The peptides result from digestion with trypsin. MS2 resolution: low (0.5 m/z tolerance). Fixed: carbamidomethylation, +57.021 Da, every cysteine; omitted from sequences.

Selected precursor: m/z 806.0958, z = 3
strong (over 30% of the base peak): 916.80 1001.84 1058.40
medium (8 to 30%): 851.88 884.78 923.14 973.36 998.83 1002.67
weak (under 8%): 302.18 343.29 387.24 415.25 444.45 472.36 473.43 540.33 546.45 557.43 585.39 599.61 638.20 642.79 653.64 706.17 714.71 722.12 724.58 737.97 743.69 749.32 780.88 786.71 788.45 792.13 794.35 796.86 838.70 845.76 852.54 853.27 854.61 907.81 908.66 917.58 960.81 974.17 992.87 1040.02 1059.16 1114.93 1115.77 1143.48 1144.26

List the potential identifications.
MGILGIEMESAGLYLNAIHAGKK [0.99]

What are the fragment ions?
540.33 y5, 722.12 y14²⁺, 786.71 y15²⁺, 851.88 y16²⁺, 916.80 y17²⁺, 973.36 y18²⁺, 1001.84 y19²⁺, 1058.40 y20²⁺, 302.18 b3, 415.25 b4, 585.39 b6, 780.88 b15-H2O²⁺, 998.83 b19-H2O²⁺

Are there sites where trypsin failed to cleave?
The chain stayed uncut after K22, which makes 1.